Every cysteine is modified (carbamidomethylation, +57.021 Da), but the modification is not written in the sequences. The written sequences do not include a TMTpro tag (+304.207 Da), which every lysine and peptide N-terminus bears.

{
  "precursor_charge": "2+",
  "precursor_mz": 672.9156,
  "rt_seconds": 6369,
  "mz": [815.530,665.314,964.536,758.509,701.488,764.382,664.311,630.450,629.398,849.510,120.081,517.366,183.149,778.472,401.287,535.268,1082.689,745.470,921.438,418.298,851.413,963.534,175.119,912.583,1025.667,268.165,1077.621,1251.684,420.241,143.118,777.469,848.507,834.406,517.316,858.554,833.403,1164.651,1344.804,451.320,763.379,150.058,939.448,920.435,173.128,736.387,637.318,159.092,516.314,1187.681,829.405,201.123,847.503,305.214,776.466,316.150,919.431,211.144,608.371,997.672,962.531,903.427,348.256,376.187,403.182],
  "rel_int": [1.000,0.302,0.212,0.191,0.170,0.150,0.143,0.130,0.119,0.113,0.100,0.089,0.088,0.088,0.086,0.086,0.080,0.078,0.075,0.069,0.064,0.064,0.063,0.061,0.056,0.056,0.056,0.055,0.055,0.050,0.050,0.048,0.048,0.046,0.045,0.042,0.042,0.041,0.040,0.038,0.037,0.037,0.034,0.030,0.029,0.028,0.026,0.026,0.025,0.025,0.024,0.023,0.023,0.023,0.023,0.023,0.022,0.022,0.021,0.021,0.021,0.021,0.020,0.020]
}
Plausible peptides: {"LVLAGGPLGIM": "99%"}
PTMs: only the fixed ones
Theoretical neutral mass: 1343.8171 Da
Matched intensity: 40%
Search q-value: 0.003
Protein's organism: Rattus norvegicus
Neutral mass: 1343.817 Da
Residues the ladder does not order: none
Annotation: 150.058 y1+; 418.298 b1+; 517.366 b2+; 630.450 b3+; 701.488 b4+; 758.509 b5+; 815.530 b6+; 912.583 b7+; 1025.667 b8+; 1082.689 b9+; 997.672 a8+; 268.165 internal GPL; 305.214 cleaved tag

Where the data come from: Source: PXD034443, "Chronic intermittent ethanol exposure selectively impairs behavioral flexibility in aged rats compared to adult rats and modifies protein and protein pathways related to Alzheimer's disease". The sample analysed here came from Rattus norvegicus. The protein sample was treated with trypsin for digestion. MS used: Q Exactive HF.